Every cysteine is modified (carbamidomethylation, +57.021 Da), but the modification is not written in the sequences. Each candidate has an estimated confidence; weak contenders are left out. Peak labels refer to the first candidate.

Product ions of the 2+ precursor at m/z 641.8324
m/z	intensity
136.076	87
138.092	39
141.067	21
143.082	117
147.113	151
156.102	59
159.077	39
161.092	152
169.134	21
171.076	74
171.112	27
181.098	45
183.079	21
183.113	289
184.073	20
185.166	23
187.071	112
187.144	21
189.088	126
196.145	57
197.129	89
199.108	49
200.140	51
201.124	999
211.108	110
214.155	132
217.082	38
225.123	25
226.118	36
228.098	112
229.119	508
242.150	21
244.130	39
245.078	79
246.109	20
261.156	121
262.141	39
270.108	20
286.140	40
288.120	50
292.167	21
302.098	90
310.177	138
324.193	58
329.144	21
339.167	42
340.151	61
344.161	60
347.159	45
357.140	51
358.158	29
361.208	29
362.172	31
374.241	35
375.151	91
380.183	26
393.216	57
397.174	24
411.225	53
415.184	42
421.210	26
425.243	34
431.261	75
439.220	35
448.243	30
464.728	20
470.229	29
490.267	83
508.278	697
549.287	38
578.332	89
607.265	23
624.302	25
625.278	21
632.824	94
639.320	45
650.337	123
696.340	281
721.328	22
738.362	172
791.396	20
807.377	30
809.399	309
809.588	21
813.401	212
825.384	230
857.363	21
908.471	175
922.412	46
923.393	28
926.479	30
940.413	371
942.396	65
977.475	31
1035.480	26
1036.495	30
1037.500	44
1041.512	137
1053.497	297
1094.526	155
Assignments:
147.11  y1+ +K
262.14  y2+ +D
361.21  y3+ +V
448.24  y4+ +S
549.29  y5+ +T
650.34  y6+ +T
813.40  y7+ +Y
926.48  y8+ +I
1041.51  y9+ +D
242.15  b2+ +QI
244.13  y2-H2O+
908.47  y8-H2O+
225.12  b2-NH3+
339.17  b3-H2O+
340.15  b3-NH3+
214.16  a2+
632.82  prec-H2O++
136.08  imm(Y)
Leading candidate: QIDIYTTSVDK, 99%
Modified residues: none
Molecular formula: C56H91N13O21
Calculated monoisotopic mass: 1281.6452 Da
Explained intensity: 16%
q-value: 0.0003
Looks chimeric with: EVLDEGMPTYK (2+), giving b2+ 229.12, y2+ 310.18, y3+ 411.23, y4+ 508.28, y5+ 639.32, y6+ 696.34, y7+ 825.38, y8+ 940.41, y9+ 1053.50

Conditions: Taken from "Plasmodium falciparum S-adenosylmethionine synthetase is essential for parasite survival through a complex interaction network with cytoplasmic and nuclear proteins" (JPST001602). Recorded for this sample: organism: Plasmodium falciparum; strain: NF54; extract: streptavidin pull-down of biotinylated proteins; method: nanoLC-MS/MS Orbitrap Exploris 480 DDA positive mode. Digestion was done with trypsin. These are HCD spectra.